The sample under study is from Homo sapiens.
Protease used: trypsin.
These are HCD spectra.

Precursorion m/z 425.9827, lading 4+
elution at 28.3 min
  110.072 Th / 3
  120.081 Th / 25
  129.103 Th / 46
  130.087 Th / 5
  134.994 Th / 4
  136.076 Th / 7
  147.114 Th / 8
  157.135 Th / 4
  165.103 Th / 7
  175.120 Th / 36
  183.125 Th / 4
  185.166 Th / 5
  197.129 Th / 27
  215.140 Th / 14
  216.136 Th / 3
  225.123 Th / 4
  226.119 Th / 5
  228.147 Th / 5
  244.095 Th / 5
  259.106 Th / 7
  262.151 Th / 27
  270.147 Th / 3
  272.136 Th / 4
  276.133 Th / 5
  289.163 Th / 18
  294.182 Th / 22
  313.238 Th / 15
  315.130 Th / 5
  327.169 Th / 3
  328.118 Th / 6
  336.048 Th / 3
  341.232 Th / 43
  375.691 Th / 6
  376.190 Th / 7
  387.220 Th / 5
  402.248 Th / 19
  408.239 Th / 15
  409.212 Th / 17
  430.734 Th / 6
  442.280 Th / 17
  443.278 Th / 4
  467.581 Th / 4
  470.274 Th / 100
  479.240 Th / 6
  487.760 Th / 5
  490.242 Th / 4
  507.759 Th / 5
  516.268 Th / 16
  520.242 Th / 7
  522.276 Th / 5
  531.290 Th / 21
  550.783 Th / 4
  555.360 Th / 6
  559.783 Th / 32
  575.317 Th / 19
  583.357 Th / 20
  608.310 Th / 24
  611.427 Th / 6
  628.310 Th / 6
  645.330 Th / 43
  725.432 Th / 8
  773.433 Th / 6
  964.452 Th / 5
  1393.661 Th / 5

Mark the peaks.
mz,ion
175.12,y1+
289.16,y2+
402.25,y3+
531.29,y4+
645.33,y5+
773.43,y6+
387.22,y6++
430.73,y7++
487.76,y8++
516.27,y9++
559.78,y10++
228.15,b2+
341.23,b3+
470.27,b4+
583.36,b5+
272.14,y2-NH3+
628.31,y5-NH3+
479.24,y8-NH3++
507.76,y9-NH3++
550.78,y10-H2O++
313.24,a3+
442.28,a4+
555.36,a5+
216.14,internal SK
244.10,internal NE
259.11,internal SGN

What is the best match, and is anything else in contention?
RALELSGNSKNELNR - 0.99

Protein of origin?
Cadherin-6 (CDH6, P55285), residues 36 to 50.

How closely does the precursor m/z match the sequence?
The calculated value is m/z 425.9814, and the resulting error is +3.0 ppm.

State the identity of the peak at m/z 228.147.
m/z 228.147, ion b2+, the first 2 residues (RA), charge 1+.

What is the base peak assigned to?
m/z 470.274: b4+, the first 4 residues (RALE), charge 1+.